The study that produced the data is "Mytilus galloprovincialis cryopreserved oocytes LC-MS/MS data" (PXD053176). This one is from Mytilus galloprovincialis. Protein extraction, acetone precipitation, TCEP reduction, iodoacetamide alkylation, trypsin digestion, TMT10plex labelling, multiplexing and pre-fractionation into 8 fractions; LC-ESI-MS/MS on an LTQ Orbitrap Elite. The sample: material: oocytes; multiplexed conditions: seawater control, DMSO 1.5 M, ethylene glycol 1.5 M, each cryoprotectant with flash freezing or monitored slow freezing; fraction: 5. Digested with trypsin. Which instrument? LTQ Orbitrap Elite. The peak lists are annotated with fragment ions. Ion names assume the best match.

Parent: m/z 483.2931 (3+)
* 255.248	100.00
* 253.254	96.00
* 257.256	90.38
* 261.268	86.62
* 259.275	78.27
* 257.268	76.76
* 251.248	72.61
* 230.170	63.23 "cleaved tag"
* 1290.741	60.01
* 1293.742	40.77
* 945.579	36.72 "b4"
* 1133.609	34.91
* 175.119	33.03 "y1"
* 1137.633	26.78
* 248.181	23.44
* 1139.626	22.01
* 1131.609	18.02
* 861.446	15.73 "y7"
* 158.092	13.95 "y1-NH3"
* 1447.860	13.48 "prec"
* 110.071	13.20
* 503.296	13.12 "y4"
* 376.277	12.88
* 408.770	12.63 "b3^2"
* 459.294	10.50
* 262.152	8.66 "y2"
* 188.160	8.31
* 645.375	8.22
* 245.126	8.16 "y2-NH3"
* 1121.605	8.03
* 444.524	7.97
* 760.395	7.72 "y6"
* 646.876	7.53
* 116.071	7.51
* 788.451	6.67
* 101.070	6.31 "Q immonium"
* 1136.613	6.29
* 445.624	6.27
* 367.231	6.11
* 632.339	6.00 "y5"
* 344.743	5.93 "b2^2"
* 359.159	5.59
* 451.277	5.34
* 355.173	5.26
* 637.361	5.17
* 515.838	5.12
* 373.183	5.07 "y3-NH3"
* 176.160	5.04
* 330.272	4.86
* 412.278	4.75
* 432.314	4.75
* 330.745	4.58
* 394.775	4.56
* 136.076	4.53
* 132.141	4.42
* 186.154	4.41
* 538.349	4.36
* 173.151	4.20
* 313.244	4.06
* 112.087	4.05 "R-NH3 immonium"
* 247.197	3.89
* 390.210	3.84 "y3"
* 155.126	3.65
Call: (+229.16)-K(+229.16)TQELQSR, highly likely, 90%
Precursor mass error: +1.0 ppm; Matched intensity: 20%; Backbone bonds with an ion: 7 of 7; Protein match: U4/U6 small nuclear ribonucleoprotein PRP3 (MGAL_10B062741, A0A8B6C4K9); Location: 170-177; Species: Mytilus galloprovincialis; Residues the ladder does not order: none